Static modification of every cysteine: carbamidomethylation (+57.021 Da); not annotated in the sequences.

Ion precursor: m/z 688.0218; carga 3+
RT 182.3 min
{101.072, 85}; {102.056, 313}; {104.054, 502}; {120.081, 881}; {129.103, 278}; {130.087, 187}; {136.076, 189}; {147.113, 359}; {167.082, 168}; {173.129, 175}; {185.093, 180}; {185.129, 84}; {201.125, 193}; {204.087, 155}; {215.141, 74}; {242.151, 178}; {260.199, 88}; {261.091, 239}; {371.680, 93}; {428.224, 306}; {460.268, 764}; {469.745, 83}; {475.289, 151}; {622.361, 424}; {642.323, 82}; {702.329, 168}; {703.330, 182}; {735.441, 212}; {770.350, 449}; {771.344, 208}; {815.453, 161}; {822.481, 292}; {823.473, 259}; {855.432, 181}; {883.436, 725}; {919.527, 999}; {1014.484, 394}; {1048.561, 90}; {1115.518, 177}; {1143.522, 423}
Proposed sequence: FSTRDYIMEPSIFNTLK
Confidence in the match: 99%
Error: +9.4 ppm | Explained intensity: 82% | Bonds covered: 10 of 16 | Protein match: Negative elongation factor C/D (NELFCD, Q8IXH7) | Taxon: Homo sapiens | Precursor neutral mass: 2061.044 Da
Assignments: 147.113 = y1; 260.199 = y2; 475.289 = y4; 622.361 = y5; 735.441 = y6; 822.481 = y7; 919.527 = y8; 460.268 = y8^2; 1048.561 = y9; 770.350 = b6; 883.436 = b7; 1014.484 = b8; 1143.522 = b9; 129.103 = y1-H2O; 130.087 = y1-NH3; 855.432 = y14-NH3^2; 1115.518 = a9; 167.082 = internal PS-H2O; 173.129 = internal SI-CO; 185.093 = internal PS; 201.125 = internal SI; 215.141 = internal TL; 261.091 = internal ME; 102.056 = E immonium; 104.054 = M immonium; 120.081 = F immonium; 136.076 = Y immonium

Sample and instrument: The sample comes from Homo sapiens. Sample details: method: Q Exactive, LC-MS/MS. Protein digestion was performed with trypsin. The experiment used HCD for fragmentation.